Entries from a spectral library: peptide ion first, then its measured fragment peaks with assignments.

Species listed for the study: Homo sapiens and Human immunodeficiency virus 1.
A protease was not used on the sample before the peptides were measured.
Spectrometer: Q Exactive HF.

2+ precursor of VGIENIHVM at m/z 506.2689
70.065 92
72.081 869 immonium V
74.060 34
84.044 19 immonium E-H2O
84.081 48
86.097 999 immonium L/I
102.055 16 immonium E
104.053 23 immonium M
104.071 55
110.071 80 immonium H
120.081 133
122.081 34
129.102 94 a2
131.082 20
132.102 25
136.076 43
143.118 82 int GI-CO
150.059 33 y1
157.097 64 b2
157.134 28
159.076 18
166.061 21
166.086 51
171.113 36 int GI
173.103 21
185.128 34
207.124 152
213.862 19
215.139 38 int IE-CO
235.119 137
237.135 55 int HV
243.134 31 int IE
249.127 37 y2
251.114 18
251.150 20 int IH
270.181 29 b3
272.161 32
348.203 15
364.198 82
365.193 21 int NIH
369.213 29
386.185 139 y3
464.262 30 int NIHV
476.225 20
478.277 30
494.235 64 int ENIH
499.270 18 y4
575.293 16
593.304 74
607.319 19
613.312 79 y5
664.342 43
696.403 19
706.388 20
714.414 19
724.344 40 y6-H2O
742.355 154 y6
763.408 114 b7
766.361 15
827.498 32
855.437 26 y7
898.532 15
912.460 104 y8
1011.535 78 precursor
Assignment confidence: 99%

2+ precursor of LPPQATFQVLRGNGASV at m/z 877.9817
126.054 29
129.102 50
136.076 18
153.102 53
183.149 287 a2
185.092 19
201.106 76
205.118 22 y2
211.144 161 b2
213.087 38
226.119 50 int PQ
229.100 172
230.114 194
233.165 20
261.160 24
297.155 33 int PQA
308.197 17 b3
323.171 69 int PPQ
376.169 269
394.208 36 int PPQA
408.260 19 a4
436.256 21 b4
461.258 92
479.297 23 a5
489.253 148
507.292 56 b5
511.298 21
560.326 25
588.322 60
660.341 49 y7
723.377 18
740.404 213 b14++
755.409 19 b7
764.403 21 y15-NH3++
772.911 36 y15++
773.422 94 y8
812.934 35
839.473 44
872.494 74 y9
917.453 18
953.517 78
982.532 40 b9
1000.550 77 y10
1016.522 37
1054.564 82
1147.621 111 y11
1150.591 17
1151.578 72
1168.606 258
1248.668 173 y12
1250.650 54
1267.674 220
1298.719 20
1319.707 189 y13
1380.756 64
1409.727 23
1428.746 18
1447.764 46 y14
1498.819 37
1509.785 31
1526.816 152 y15-H2O
1528.812 41
1544.817 959 y15
1641.868 999 y16
Assignment confidence: 99%

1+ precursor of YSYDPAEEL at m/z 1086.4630
251.102 34 b2
259.092 10 int EE
284.124 17 int DPA
298.140 119 int PAE
366.130 17 int SYD
372.176 22 y3-H2O
390.186 22 y3
409.171 12
412.209 11
413.166 67 int DPAE
427.182 174 int PAEE
445.193 11
447.188 12 int YDPA
461.202 23
511.182 10 b4-H2O
516.208 12
529.193 88 b4
534.219 14
540.266 75 y5-H2O
542.209 64
548.236 18
558.276 999 y5
576.229 39
590.245 32
608.233 12 b5-H2O
626.245 38 b5
645.251 30
655.293 22 y6-H2O
658.235 14
663.262 38
673.303 140 y6
677.277 22
679.271 36 b6-H2O
697.282 159 b6
705.272 44
774.293 45
792.304 33
798.330 16 a7
804.438 18
808.314 71 b7-H2O
818.355 12 y7-H2O
826.324 442 b7
836.366 49 y7
937.355 104 b8-H2O
955.366 465 b8
1050.438 18
1068.450 106 precursor-H2O
Assignment confidence: 99%

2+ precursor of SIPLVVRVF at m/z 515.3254
72.080 693 immonium V
75.044 61
84.081 490
86.096 999 immonium L/I
89.060 49
102.092 413
104.071 125
104.107 76
110.071 145
115.087 51
120.081 871 immonium F
122.081 94
123.117 71
129.091 50
129.102 519
131.070 82
132.102 121
136.076 238
145.050 49
147.102 140
157.134 108
166.087 565 y1
167.081 136
171.113 49
173.128 288 a2
182.081 46
183.149 321 int IP-CO
184.073 131
184.170 66
185.129 130
191.118 39
201.123 95 b2
202.107 66
203.102 76
203.128 40
209.140 37
211.144 244 int IP
213.160 71 int LV
214.144 50
219.113 36
219.149 155
226.155 52
229.155 118
233.165 32
237.124 50
247.144 50 y2-H2O
265.155 110 y2
269.161 37
302.197 37
310.213 45 int PLV
311.146 103
369.322 101
385.089 65
387.084 55
452.103 69
475.313 68
491.291 77
497.308 111
498.108 141
520.324 130 y4
619.393 510 y5
732.477 184 y6
771.176 246
829.529 463 y7
Assignment confidence: 99%

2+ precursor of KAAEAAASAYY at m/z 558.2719
84.045 44 immonium E-H2O
84.081 300 immonium K-NH3
86.096 120
91.054 35
101.071 16
102.055 16 immonium E
104.053 12
110.071 43
115.087 23 int AA-CO
119.049 36
120.081 40
123.044 14
129.102 312
134.081 12
136.076 999 immonium Y
141.066 12
141.102 16
143.082 16 int AA
147.044 11
155.118 16
165.055 195
169.097 11
171.113 11
173.128 10
182.081 400 y1
200.140 20 b2
207.113 33 int AY-CO
212.103 14
226.155 23
235.108 18 int AY
271.177 13 b3
272.124 13 int AAE
283.140 10
328.118 14
343.162 17 int AAEA
345.145 169 y2
414.199 19
471.257 22 b5
483.220 13
485.236 11
542.294 44 b6
554.257 12
613.331 52 b7
682.353 182 b8-H2O
700.363 59 b8
725.395 11
729.356 12
743.405 17 a9
753.390 88 b9-H2O
771.400 181 b9
934.463 42 b10
1114.040 15
Assignment confidence: 99%